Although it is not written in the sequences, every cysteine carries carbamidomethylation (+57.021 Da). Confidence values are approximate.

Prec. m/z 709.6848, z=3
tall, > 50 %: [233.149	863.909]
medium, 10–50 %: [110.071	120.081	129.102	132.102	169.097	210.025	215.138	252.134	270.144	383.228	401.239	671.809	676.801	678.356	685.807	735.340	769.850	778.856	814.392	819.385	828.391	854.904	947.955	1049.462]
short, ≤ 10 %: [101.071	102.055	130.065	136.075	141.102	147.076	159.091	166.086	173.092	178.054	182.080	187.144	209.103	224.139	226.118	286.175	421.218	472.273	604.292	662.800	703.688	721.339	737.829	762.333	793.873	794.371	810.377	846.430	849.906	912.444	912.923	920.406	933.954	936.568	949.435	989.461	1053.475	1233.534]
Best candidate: SSSSREQWTPSHVSVAPATL (very high, 99%)
Chemical formula: C91H143N27O32
Precursor mass error: -3.1 ppm
Backbone bonds with an ion: 9 of 19
Source protein: Amyloid beta precursor protein binding family B member 1 (APBB1, O00213)
Protein's organism: Homo sapiens
Order not fixed by the main ion series: S1-Q7, W8-T9, P10-H12, P17-A18
Peak identities:
ion	m/z
y1	132.10
y2	233.15
y4	401.24
y5	472.27
b7	762.33
b9	1049.46
b12 2+	685.81
b13 2+	735.34
b14 2+	778.86
b15 2+	828.39
b16 2+	863.91
b18 2+	947.96
y2-H2O	215.14
y3-H2O	286.18
y4-H2O	383.23
b12-H2O 2+	676.80
b14-H2O 2+	769.85
b15-H2O 2+	819.39
b16-H2O 2+	854.90
a2	147.08
precursor-H2O 3+	703.69
AP-CO internal	141.10
AP internal	169.10
AT internal	173.09
PAT-H2O internal	252.13
PAT internal	270.14
PSHV internal	421.22
immonium Q	101.07
immonium E	102.06
immonium H	110.07
immonium W	159.09

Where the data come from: Sampled organism(s): Homo sapiens. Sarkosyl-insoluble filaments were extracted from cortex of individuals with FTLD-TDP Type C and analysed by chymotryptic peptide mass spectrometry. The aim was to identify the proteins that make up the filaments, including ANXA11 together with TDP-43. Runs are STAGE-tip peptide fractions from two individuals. Conditions of this sample: material: prefrontal cortex, sarkosyl-insoluble filament extract; clinical group: FTLD-TDP type C; extract: sarkosyl-insoluble, chymotrypsin digest; fraction: 4. The proteins had been digested by chymotrypsin. Acquisition: HCD on Q Exactive Plus.